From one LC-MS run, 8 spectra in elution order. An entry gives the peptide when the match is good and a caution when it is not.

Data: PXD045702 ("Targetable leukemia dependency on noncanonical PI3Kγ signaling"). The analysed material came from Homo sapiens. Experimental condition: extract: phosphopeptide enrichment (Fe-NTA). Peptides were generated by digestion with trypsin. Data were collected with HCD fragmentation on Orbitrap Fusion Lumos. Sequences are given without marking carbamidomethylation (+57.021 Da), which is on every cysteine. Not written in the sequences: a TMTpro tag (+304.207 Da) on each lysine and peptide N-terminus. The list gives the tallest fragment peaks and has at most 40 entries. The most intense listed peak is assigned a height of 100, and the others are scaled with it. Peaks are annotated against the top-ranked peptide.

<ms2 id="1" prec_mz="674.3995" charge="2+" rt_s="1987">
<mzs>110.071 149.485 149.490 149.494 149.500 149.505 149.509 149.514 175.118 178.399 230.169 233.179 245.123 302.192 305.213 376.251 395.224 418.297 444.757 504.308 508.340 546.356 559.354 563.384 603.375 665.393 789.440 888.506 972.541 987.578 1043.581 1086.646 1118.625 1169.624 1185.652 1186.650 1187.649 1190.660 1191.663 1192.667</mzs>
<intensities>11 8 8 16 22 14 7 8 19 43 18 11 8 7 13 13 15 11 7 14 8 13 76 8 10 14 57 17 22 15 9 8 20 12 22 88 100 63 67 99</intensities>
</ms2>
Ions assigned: y1 = 175.118, y5 = 559.354, y9 = 972.541, b1 = 376.251, b2 = 504.308, b3 = 603.375, b5 = 789.440, b6 = 888.506, b7 = 987.578, b8 = 1086.646, y2-NH3 = 245.123, p-H2O^2+ = 665.393, tag ion = 305.213
Proposed sequence: AQVADVVVSR (prob. 99%)
Elemental formula: C52[13C]7H103N15[15N]2O18
Intensity explained: 29%
Neutral mass: 1346.784 Da
Order taken from the database: A4-D5

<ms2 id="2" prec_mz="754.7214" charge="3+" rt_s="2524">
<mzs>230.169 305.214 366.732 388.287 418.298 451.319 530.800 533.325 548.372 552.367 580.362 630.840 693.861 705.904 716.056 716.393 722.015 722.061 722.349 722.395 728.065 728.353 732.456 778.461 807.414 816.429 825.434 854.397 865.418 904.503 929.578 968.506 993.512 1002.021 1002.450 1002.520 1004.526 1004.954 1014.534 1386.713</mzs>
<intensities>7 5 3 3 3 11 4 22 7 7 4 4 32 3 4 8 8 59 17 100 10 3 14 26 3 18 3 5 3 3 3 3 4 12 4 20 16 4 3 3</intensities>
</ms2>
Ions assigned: y1 = 451.319, y2 = 552.367, y4 = 778.461, y12^2+ = 865.418, b1 = 418.298, b2 = 533.325, b6^2+ = 530.800, b8^2+ = 630.840, y6-H3PO4 = 904.503, y12-H3PO4^2+ = 816.429, b10-H3PO4 = 1386.713, b10-H3PO4^2+ = 693.861, p-H3PO4^3+ = 722.061, tag ion = 305.214, p-H3PO4^3+ iso1 = 722.395
Proposed sequence: LDIREEAEGS[Phospho]PETK (prob. 99%)
Elemental formula: C81[13C]14H159N20[15N]4O36P
Intensity explained: 64%
Neutral mass: 2261.142 Da
Order taken from the database: I3-E6, A7-E8, G9-S10, P11-E12

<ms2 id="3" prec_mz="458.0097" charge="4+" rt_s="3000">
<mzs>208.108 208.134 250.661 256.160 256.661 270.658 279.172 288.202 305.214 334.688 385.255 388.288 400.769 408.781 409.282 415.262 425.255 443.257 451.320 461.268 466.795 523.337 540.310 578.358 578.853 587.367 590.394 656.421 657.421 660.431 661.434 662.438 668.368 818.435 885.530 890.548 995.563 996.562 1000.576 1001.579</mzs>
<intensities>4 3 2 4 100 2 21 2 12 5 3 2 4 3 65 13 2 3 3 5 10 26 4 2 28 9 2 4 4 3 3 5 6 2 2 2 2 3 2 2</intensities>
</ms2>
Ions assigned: y1 = 451.320, y4^2+ = 409.282, y5^2+ = 466.795, y6^2+ = 523.337, y7^2+ = 587.367, y2-NH3 = 590.394, y4-NH3^2+ = 400.769, y7-H2O^2+ = 578.358, y7-NH3^2+ = 578.853, b2-H3PO4 = 461.268, tag ion = 305.214
Proposed sequence: SS[Phospho]PQLDPLRK (prob. 80%); or S[Phospho]SPQLDPLRK (prob. 20%)
Neutral mass: 1828.010 Da

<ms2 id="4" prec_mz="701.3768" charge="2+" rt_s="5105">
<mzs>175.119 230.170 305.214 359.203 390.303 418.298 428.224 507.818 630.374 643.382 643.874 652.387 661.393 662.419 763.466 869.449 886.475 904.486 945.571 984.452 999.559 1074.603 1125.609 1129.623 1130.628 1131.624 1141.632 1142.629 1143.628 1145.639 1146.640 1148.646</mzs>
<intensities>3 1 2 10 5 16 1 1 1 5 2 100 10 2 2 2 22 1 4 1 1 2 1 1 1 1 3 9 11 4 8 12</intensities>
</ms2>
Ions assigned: y1 = 175.119, y3 = 359.203, y8 = 984.452, b1 = 418.298, b3 = 662.419, b4 = 763.466, y4-H3PO4 = 428.224, y8-H3PO4 = 886.475, b6-H3PO4 = 945.571, a1 = 390.303, p-H3PO4^2+ = 652.387, tag ion = 305.214
Proposed sequence: LPFTIS[Phospho]PSR (prob. 99%)
Elemental formula: C55[13C]7H102N13[15N]2O19P
Intensity explained: 68%
Neutral mass: 1400.739 Da
Order taken from the database: P2-F3, I5-S6, P7-S8

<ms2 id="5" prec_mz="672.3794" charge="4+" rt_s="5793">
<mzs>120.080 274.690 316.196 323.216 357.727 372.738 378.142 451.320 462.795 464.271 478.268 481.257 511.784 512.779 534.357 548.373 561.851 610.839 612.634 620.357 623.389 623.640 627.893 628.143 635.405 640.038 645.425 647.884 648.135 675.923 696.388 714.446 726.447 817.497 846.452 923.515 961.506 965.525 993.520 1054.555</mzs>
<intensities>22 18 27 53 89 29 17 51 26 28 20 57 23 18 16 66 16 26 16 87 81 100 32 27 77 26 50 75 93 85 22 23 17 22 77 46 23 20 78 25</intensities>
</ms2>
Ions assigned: y1 = 451.320, y3 = 635.405, y4^2+ = 534.357, y6^2+ = 675.923, y7^2+ = 726.447, b5^2+ = 478.268, y9-H3PO4^2+ = 817.497, y12-NH3^2+ = 1054.555, b3-H3PO4^2+ = 316.196, b4-H3PO4^2+ = 372.738, b6-H3PO4^2+ = 512.779, p-H3PO4^4+ = 647.884, p-H3PO4^4+ iso1 = 648.135
Proposed sequence: RTS[Phospho]IIS[Phospho]LTPWKPSK (prob. 75%); or RT[Phospho]SIIS[Phospho]LTPWKPSK (prob. 20%)
Neutral mass: 2685.488 Da

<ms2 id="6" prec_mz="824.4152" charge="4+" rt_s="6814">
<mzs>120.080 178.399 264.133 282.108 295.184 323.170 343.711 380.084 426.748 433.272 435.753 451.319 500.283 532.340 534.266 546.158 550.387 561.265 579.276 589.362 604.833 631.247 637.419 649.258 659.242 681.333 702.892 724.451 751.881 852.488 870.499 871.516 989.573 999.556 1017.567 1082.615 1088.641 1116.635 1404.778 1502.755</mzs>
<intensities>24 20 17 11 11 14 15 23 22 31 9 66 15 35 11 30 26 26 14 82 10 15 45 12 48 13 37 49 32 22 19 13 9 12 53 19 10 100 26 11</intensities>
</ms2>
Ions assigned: y1 = 451.319, y2 = 550.387, y3 = 637.419, y4 = 724.451, y5 = 871.516, y7 = 1082.615, y11 = 1502.755, y11^2+ = 751.881, b1 = 433.272, b2 = 532.340, b3 = 589.362, b6 = 870.499, b7 = 1017.567, b8 = 1116.635, y9-H3PO4^2+ = 604.833, y11-H3PO4 = 1404.778, y11-H3PO4^2+ = 702.892, b6-H2O = 852.488, b7-H2O = 999.556, a7 = 989.573, a8 = 1088.641, internal-PDS[Phospho] = 380.084, imm F = 120.080
Proposed sequence: QVGPPSFVPDS[Phospho]PSIPVGS[Phospho]PNFSSVK (prob. 85%); or QVGPPSFVPDSPS[Phospho]IPVGS[Phospho]PNFSSVK (prob. 15%)
Elemental formula: C131[13C]14H228N30[15N]4O48P2
Intensity explained: 71%
Neutral mass: 3293.632 Da
Order taken from the database: P4-S6, P9-I14, P15-S18, P19-N20

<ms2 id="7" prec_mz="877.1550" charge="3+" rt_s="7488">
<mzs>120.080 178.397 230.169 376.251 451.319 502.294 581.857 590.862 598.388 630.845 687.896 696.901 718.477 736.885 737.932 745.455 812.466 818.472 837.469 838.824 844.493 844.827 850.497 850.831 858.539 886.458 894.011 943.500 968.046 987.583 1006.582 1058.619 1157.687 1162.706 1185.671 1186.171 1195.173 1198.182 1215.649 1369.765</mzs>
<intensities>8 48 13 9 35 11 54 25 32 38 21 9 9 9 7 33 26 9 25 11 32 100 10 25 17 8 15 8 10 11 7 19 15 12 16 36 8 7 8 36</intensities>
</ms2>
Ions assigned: y1 = 451.319, y2 = 598.388, y3 = 745.455, y4 = 858.539, y5 = 987.583, y6 = 1058.619, y7 = 1157.687, y9 = 1369.765, b1 = 376.251, b6^2+ = 630.845, b8^2+ = 736.885, b11^2+ = 886.458, y12-H2O^2+ = 1006.582, b3-H3PO4 = 502.294, b6-H3PO4 = 1162.706, b6-H3PO4^2+ = 581.857, b8-H3PO4^2+ = 687.896, b11-H3PO4^2+ = 837.469, b12-H3PO4^2+ = 894.011, p-H3PO4^3+ = 844.493, imm F = 120.080
Proposed sequence: AGS[Phospho]LKDPDVAELFFK (prob. 99%)
Elemental formula: C100[13C]21H193N20[15N]6O35P
Intensity explained: 54%
Neutral mass: 2628.443 Da
Order taken from the database: G2-D6, P7-D8

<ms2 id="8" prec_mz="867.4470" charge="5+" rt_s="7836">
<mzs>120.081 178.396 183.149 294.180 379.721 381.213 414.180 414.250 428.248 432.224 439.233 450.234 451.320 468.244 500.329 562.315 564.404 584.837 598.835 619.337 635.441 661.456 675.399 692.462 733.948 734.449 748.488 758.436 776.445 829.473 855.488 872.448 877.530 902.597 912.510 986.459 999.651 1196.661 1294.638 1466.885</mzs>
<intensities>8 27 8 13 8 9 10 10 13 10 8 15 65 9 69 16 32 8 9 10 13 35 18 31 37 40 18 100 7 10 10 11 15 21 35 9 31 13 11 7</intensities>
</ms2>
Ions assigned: y1 = 451.320, y2 = 564.404, y3 = 635.441, y4 = 692.462, y6 = 902.597, y7 = 999.651, y7^2+ = 500.329, y12 = 1466.885, y12^2+ = 733.948, b3 = 562.315, b4 = 675.399, b9 = 1294.638, b5-H3PO4 = 758.436, b6-H3PO4 = 855.488, b9-H3PO4 = 1196.661, internal-PPV = 294.180, internal-PPVS = 381.213, internal-PGMQ = 414.180, internal-PPPF = 439.233, internal-PPVSS = 468.244, imm F = 120.081, y12^2+ iso1 = 734.449
Proposed sequence: EGALT[Phospho]PPPFPSSFELAQENGPGMQPPVSSPPLGALK (prob. 90%)
Elemental formula: C181[13C]14H305N42[15N]4O60PS
Intensity explained: 69%
Neutral mass: 4332.199 Da
Order taken from the database: E1-A3, T5-F9, P10-Q24, P25-S29, P31-L32